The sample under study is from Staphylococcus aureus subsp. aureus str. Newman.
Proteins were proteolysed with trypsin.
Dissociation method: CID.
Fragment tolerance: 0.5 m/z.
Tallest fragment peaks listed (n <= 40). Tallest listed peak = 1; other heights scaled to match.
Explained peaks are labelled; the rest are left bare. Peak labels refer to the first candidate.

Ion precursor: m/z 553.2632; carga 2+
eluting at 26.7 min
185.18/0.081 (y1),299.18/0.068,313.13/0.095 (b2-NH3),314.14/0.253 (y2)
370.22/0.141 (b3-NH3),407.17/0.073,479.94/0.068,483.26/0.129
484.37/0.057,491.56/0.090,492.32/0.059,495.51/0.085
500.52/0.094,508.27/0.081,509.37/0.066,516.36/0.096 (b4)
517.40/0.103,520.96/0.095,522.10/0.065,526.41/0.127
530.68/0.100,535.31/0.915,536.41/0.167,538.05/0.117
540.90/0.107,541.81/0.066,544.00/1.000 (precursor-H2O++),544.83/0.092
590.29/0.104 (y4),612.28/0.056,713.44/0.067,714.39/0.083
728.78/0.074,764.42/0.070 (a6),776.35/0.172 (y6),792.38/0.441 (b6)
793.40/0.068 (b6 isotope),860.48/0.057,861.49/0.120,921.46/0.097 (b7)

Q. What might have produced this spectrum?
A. YR[Label:13C(6)15N(4)]GEFEER[Label:13C(6)15N(4)] (0.98)

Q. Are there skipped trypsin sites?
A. No, none.

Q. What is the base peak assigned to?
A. m/z: 544.00 | Ion: precursor-H2O++ | Description: the whole peptide after loss of water